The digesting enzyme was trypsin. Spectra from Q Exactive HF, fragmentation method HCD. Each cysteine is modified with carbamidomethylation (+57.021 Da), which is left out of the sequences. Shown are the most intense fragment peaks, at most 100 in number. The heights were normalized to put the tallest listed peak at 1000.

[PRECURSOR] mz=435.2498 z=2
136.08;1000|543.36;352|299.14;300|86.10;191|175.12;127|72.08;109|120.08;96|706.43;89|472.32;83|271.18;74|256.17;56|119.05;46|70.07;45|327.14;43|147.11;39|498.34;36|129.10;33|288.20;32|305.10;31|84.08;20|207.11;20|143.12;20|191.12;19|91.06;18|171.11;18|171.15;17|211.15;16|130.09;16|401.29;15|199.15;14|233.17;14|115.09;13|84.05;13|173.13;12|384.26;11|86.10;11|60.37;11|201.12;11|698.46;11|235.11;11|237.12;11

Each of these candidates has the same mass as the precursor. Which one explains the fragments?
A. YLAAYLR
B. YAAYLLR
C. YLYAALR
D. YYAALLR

D = YYAALLR.

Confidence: secure
Peaks accounted for:
86.10  Imm-L/I
136.08  Imm-Y
175.12  y1
207.11  int YA-CO
235.11  int YA
256.17  int AAL
271.18  y2-NH3
288.20  y2
299.14  a2
327.14  b2
384.26  y3-NH3
401.29  y3
472.32  y4
543.36  y5
706.43  y6